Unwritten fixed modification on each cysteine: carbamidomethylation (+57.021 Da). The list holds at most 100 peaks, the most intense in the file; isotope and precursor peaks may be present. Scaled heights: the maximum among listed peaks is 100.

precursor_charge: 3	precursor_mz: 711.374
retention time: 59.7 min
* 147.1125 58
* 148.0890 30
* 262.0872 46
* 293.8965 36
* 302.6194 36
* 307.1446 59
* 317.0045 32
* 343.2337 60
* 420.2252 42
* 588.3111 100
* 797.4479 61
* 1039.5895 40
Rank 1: IELRPTSIEQETFPAICK (confidence 90%)
PTMs: only the fixed ones | Chemical formula: C94H154N24O30S | Calculated mass: 2131.0983 Da | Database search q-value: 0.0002 | Source protein: Mannose-1-phosphate guanyltransferase (ASPBRDRAFT_196573, A0A1L9UHB7) | Taxon: Aspergillus brasiliensis | Order not fixed by the main ion series: I1-S7, I8-E9, Q10-F13, P14-A15
Peak annotations: 147.1125 y1, 307.1446 y2, 420.2252 y3, 588.3111 y5, 797.4479 b7, 1039.5895 b9

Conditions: The material is from Aspergillus brasiliensis CBS 101740. Proteins briefly migrated in SDS-PAGE, excised as a single band, cysteines alkylated, trypsin digested; label-free LC-MS/MS on a Q Exactive HF. The sample: strain: CBS 101740; material: conidia; treatment: pulsed light; dose: 1.24 J/cm2. The digestion used trypsin. Mass spectrometer: Q Exactive HF.